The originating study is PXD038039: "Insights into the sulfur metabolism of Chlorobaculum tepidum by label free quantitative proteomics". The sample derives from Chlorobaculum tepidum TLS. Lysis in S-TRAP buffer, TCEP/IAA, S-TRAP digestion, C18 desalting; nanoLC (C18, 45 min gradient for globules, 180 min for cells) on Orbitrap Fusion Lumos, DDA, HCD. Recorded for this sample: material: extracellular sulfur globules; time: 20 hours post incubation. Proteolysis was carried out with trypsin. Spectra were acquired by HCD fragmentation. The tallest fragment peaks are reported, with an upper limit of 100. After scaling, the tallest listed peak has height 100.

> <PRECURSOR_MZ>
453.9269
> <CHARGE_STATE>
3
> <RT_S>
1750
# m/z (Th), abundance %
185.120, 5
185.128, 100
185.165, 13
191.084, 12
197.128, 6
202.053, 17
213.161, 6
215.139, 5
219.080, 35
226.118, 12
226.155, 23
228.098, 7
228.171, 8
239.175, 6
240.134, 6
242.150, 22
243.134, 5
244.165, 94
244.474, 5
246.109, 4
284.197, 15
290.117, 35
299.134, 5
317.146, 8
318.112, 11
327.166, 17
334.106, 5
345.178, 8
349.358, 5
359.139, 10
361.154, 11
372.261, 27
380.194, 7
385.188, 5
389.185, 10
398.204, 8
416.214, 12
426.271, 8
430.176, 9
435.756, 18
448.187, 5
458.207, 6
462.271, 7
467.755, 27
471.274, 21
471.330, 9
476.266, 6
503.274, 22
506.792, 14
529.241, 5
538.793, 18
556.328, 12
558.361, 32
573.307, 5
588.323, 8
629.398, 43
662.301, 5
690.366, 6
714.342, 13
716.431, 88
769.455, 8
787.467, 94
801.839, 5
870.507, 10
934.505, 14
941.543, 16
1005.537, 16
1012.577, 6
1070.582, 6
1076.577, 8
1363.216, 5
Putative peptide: ALVAAM[Oxidation]ASASVKPK (confidence 0.99)
Molecular formula: C59H106N16O18S
Calculated mass: 1358.7592 Da
Explained intensity: 80%
Bond coverage: 11 of 13
Taxon: Chlorobaculum tepidum
Assignments: 185.13 = b2; 185.17 = int LV-CO; 191.08 = int AM[Oxidation]-CO; 213.16 = int LV; 219.08 = int AM[Oxidation]; 226.16 = y2-H2O; 228.10 = int SAS-H2O; 228.17 = int VK; 242.15 = int VAA; 244.17 = y2; 246.11 = int SAS; 284.20 = b3; 290.12 = int AAM[Oxidation]; 317.15 = int ASAS; 345.18 = int SASV; 361.15 = int AAM[Oxidation]A; 372.26 = y3; 389.19 = int VAAM[Oxidation]; 426.27 = b5; 435.76 = y9-CH4SO^2; 467.76 = y9^2; 471.27 = y10-CH4SO^2; 471.33 = y4; 503.27 = y10^2; 506.79 = y11-CH4SO^2; 538.79 = y11^2; 556.33 = y12-CH4SO^2; 558.36 = y5; 573.31 = b6; 588.32 = y12^2; 629.40 = y6; 716.43 = y7; 769.46 = y8-H2O; 787.47 = y8; 870.51 = y9-CH4SO; 934.51 = y9; 941.54 = y10-CH4SO; 1005.54 = y10; 1012.58 = y11-CH4SO; 1076.58 = y11